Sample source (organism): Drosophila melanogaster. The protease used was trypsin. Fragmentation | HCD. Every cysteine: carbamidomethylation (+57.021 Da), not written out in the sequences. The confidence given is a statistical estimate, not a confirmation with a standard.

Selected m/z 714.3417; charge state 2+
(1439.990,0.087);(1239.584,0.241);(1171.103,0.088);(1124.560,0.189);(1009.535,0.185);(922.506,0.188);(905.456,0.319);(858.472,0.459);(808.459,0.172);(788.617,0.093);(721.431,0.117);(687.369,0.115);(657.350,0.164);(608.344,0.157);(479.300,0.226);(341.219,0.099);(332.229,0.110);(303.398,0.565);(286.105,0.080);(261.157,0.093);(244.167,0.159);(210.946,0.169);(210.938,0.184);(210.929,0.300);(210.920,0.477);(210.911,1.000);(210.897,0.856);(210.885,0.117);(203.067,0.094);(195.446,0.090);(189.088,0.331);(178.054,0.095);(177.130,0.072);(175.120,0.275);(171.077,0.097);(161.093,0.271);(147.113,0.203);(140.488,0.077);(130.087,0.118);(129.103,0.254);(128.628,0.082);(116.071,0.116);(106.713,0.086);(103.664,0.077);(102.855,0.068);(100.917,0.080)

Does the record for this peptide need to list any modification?
Modifications to report: none.

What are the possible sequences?
TSDDSNSIEFGKK, confident

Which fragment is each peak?
129.103 (y1-H2O), 130.087 (y1-NH3), 147.113 (y1), 161.093 (a2), 171.077 (b2-H2O), 189.088 (b2), 286.105 (b3-H2O), 332.229 (y3), 479.300 (y4), 608.344 (y5), 721.431 (y6), 808.459 (y7), 922.506 (y8), 1009.535 (y9), 1124.560 (y10), 1239.584 (y11)